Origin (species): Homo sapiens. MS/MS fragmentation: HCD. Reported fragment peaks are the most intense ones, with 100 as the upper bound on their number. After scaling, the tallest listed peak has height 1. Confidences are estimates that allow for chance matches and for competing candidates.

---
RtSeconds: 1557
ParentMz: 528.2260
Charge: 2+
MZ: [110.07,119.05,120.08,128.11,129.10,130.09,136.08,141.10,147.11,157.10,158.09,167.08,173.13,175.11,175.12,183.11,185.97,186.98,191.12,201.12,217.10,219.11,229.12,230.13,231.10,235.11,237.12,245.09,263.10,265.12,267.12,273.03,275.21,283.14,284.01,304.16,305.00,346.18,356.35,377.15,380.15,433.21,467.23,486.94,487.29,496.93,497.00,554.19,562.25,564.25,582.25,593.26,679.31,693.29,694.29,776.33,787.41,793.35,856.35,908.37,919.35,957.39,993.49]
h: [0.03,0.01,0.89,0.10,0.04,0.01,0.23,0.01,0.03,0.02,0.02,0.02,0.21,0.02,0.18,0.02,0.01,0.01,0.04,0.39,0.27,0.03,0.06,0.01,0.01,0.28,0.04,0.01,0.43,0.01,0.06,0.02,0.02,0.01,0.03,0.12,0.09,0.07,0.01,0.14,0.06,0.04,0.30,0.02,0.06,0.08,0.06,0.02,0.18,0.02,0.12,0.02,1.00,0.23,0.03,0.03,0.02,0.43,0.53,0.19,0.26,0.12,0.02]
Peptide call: FDNPDYER
Probability: 0.99
Other contenders: none close
PTMs: none
Monoisotopic mass: 1054.4356 Da
Explained intensity: 55%
Protein: Hypoxia-inducible factor 1-alpha inhibitor (HIF1AN, Q9NWT6)
Location: 244-251
Protein's organism: Homo sapiens
Fragment matches:
m/z 175.12: y_1
m/z 304.16: y_2
m/z 467.23: y_3
m/z 582.25: y_4
m/z 679.31: y_5
m/z 793.35: y_6
m/z 908.37: y_7
m/z 263.10: b_2
m/z 377.15: b_3
m/z 158.09: y_1-17
m/z 564.25: y_4-18
m/z 245.09: b_2-18
m/z 235.11: a_2
m/z 120.08: F immonium
m/z 136.08: Y immonium